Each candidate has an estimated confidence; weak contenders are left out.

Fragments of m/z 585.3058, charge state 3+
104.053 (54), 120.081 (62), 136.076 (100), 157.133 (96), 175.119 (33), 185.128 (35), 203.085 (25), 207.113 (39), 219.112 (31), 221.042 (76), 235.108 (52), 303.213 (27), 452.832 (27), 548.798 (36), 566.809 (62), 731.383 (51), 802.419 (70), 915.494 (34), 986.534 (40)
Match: ALMAYAFALAGNQEKR, good
Error: -1.5 ppm
Intensity explained: 79%
Observed mass: 1752.896 Da
Fragment matches:
104.053 54 M immonium
120.081 62 F immonium
136.076 100 Y immonium
157.133 96 a2+
175.119 33 y1+
185.128 35 b2+
203.085 25 MA internal
207.113 39 AY-CO internal
219.112 31 AF internal
221.042 76 ?
235.108 52 AY internal
303.213 27 y2+
452.832 27 ?
548.798 36 ?
566.809 62 ?
731.383 51 y6+
802.419 70 y7+
915.494 34 y8+
986.534 40 y9+

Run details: Taxonomy: Rattus norvegicus. The sample: method: nanoLC-MS/MS, data-dependent acquisition, label-free. Cleavage enzyme: trypsin.